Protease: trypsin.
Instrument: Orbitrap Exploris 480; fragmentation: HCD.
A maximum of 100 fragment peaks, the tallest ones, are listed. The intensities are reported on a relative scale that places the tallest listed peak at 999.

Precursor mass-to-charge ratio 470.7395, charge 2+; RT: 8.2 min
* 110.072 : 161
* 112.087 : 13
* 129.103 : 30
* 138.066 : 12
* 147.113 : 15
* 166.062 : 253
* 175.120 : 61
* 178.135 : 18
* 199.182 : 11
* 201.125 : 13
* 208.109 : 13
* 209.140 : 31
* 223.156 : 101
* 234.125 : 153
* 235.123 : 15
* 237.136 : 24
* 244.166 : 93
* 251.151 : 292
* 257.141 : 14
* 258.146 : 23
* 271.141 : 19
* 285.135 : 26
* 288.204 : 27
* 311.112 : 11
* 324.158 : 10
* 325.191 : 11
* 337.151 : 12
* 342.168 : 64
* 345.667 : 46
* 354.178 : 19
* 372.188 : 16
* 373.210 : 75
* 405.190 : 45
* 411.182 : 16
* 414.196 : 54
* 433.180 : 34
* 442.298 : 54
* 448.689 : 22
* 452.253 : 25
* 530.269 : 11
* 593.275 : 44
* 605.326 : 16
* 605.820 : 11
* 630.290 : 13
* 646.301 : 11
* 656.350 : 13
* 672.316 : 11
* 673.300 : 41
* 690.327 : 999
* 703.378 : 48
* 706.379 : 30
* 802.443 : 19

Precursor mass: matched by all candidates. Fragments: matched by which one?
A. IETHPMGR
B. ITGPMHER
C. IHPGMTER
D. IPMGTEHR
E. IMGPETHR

The peptide is IHPGMTER (C). Matches (b and y ions) = 2 for A, 2 for B, 6 for C, 2 for D and 2 for E.

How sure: 0.99
Assignments: 175.12 is y1 | 593.28 is y5 | 690.33 is y6 | 345.67 is y6++ | 414.20 is y7++ | 251.15 is b2 | 672.32 is y6-H2O | 673.30 is y6-NH3 | 337.15 is y6-NH3++ | 405.19 is y7-H2O++ | 223.16 is a2 | 110.07 is immonium H | 112.09 is immonium R-NH3